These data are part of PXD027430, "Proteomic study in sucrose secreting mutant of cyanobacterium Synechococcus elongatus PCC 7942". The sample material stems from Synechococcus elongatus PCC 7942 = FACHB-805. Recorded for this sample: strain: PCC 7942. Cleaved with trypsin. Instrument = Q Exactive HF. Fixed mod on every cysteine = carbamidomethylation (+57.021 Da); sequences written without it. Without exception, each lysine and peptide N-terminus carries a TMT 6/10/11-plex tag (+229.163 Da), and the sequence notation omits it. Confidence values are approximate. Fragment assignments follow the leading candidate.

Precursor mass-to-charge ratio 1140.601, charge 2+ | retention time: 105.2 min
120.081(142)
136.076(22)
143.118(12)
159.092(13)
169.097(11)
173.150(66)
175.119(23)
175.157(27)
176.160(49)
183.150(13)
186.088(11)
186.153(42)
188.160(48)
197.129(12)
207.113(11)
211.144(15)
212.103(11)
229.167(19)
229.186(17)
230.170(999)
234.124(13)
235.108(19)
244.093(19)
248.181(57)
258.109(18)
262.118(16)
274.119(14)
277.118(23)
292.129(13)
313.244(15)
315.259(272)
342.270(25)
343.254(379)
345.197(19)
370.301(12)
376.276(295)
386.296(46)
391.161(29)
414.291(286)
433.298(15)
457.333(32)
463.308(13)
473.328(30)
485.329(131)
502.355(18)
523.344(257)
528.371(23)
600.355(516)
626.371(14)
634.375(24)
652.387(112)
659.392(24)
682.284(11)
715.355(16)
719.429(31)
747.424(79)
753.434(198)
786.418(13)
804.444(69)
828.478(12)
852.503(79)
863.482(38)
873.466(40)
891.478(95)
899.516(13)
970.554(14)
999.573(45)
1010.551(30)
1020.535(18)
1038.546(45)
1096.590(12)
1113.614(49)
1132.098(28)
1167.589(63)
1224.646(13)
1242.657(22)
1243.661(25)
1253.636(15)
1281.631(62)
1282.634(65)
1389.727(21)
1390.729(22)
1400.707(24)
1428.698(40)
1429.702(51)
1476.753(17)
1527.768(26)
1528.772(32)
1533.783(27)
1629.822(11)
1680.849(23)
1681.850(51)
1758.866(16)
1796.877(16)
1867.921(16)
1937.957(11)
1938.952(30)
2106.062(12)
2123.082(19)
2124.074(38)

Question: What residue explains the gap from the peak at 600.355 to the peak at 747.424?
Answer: Gap 147.069: phenylalanine (F), residue mass 147.068.

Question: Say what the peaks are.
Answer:
y1 +K 376.276
y2 +F 523.344
y3 +E 652.387
y4 +T 753.434
y5 +V 852.503
y6 +F 999.573
y7 +N 1113.614
y8 +E 1242.657
y9 +F 1389.727
y10 +S 1476.753
y11 +G 1533.783
y12 +F 1680.849
y15 +AAD 1937.957
b1 +I 343.254
b2 +A 414.291
b3 +A 485.329
b4 +D 600.355
b5 +F 747.424
b6 +G 804.444
b7 +S 891.478
b8 +F 1038.546
b9 +E 1167.589
b10 +N 1281.631
b11 +F 1428.698
b12 +V 1527.768
y3-H2O 634.375
y7-NH3 1096.590
y8-H2O 1224.646
b7-H2O 873.466
b8-H2O 1020.535
a1 315.259
a2 386.296
a3 457.333
a5 719.429
a7 863.482
a8 1010.551
a10 1253.636
a11 1400.707
precursor-NH3++ 1132.098
int SF-CO 207.113
int NF-CO 234.124
int SF 235.108
int EN 244.093
int AAD 258.109
int NF 262.118
int FGS-H2O 274.119
int FE 277.118
int FGS 292.129
int FEN 391.161
immonium F 120.081
whole tag 230.170
y8 isotope 1243.661
b10 isotope 1282.634
y9 isotope 1390.729
b11 isotope 1429.702
b12 isotope 1528.772

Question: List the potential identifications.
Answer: IAADFGSFENFVTEFK, probability 99%

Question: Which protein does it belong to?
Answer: Superoxide dismutase [Fe] (sodB, P18655), residues 102 to 117 (not unique: other genes encoding it, 1).